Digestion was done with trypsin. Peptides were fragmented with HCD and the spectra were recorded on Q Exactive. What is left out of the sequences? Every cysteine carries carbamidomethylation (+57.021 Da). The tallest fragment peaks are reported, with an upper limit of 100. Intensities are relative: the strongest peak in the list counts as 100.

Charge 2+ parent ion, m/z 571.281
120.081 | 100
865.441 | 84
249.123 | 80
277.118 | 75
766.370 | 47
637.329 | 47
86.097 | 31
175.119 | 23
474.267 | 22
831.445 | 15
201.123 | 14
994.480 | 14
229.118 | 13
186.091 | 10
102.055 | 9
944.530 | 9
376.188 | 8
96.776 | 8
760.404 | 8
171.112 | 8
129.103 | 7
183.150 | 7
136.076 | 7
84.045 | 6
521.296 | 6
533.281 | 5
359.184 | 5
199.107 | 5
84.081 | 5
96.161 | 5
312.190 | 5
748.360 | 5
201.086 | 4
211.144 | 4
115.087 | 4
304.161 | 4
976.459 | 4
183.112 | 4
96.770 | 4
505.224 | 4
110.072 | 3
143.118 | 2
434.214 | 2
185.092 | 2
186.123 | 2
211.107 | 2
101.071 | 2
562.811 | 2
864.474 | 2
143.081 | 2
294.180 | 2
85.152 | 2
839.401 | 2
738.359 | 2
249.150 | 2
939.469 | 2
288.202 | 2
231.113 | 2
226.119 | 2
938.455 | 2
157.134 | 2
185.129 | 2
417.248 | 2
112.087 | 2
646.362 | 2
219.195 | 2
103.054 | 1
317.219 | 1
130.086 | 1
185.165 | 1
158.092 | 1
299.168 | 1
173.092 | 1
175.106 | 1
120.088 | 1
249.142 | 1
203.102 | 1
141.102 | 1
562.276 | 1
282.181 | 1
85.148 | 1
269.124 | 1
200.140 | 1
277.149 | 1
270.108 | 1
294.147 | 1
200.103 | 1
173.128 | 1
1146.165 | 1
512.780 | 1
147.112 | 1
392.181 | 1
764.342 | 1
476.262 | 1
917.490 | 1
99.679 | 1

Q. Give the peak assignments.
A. {"y1": 175.119, "y2": 304.161, "y3": 417.248, "y4": 474.267, "y5": 637.329, "y6": 766.370, "y7": 865.441, "y8": 994.480, "b2": 277.118, "b3": 376.188, "b4": 505.224, "y1-NH3": 158.092, "y6-H2O": 748.360, "a2": 249.123, "precursor-H2O++": 562.276, "GL-CO internal": 143.118, "GL internal": 171.112, "EV-CO internal": 201.123, "EV-H2O internal": 211.107, "EV internal": 229.118, "VEY internal": 392.181, "Imm-E-H2O": 84.045, "Imm-L/I": 86.097, "Imm-E": 102.055, "Imm-R-NH3": 112.087, "Imm-F": 120.081, "Imm-Y": 136.076}

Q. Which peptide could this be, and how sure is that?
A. FEVEYGLER (prob. 0.99)

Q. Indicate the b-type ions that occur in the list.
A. b2, b3 and b4.

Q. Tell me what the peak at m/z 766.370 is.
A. At m/z 766.370 the ion is y6, which denotes the last 6 residues (EYGLER), charge 1+.